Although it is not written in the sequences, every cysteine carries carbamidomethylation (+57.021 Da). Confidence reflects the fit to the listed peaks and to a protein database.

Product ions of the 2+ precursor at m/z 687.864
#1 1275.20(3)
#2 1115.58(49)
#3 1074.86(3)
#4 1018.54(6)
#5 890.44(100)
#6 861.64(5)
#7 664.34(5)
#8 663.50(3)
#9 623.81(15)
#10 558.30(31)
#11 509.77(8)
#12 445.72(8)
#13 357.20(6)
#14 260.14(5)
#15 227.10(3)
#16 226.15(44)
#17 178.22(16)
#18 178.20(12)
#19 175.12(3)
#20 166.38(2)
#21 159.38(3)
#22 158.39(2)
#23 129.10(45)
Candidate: KMPKPEASFSPR (confidence 99%)
Mods: none
Molecular formula: C61H99N17O17S
Bond coverage: 6 of 11
Neutral mass: 1373.713 Da
Cleavage: one end was not made by the enzyme
Ions assigned: y8 at 890.44 | y10 at 1115.58 | internal PK at 226.15 | y10++ at 558.30 | y11++ at 623.81 | y8++ at 445.72 | y9++ at 509.77 | b3 at 357.20 | b2 at 260.14 | y6 at 664.34 | y1 at 175.12 | internal PE at 227.10

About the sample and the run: Derived from Macaca mulatta. The sample: material: depleted plasma; health: cortical injury of primary motor cortex; time: 14 days after injury (before second infusion). The sample was digested using trypsin. The instrument in this experiment was Orbitrap Fusion Lumos; ions were fragmented by HCD.